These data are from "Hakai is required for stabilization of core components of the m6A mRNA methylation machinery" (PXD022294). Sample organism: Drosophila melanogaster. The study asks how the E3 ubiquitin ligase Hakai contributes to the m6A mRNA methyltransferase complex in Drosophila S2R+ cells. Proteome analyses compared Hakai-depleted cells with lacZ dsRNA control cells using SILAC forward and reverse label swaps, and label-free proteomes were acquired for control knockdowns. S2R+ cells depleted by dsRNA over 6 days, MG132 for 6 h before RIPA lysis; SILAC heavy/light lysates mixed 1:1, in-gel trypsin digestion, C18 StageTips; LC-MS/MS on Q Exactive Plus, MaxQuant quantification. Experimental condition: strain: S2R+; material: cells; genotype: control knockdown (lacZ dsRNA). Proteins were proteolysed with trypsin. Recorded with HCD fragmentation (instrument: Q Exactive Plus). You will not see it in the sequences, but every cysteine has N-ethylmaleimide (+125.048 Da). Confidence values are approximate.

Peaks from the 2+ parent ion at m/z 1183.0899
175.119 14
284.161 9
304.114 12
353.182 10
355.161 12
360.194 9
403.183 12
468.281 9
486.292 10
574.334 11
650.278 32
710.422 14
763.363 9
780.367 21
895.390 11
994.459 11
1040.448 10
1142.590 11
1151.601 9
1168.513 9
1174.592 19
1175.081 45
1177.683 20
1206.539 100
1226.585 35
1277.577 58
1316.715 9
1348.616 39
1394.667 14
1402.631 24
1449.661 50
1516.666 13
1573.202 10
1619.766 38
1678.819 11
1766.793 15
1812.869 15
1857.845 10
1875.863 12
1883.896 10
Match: STLLALM(+15.99)GLTAAPDVDAGENYAR
Probability: 99%
Explained intensity: 50% | Species: Drosophila melanogaster | Residues whose order the peaks leave open: S1-A5, G8-L9, P13-D14, A17-A22
Marked peaks: 1206.539 is y11, 1277.577 is y12, 1449.661 is y14, 1348.616 is y13, 1619.766 is y16, 780.367 is y7, 1766.793 is y17, 175.119 is y1, 355.161 is int(AAPD), 895.390 is y8, 994.459 is y9, 486.292 is b5, 284.161 is b3-H2O, 468.281 is b5-H2O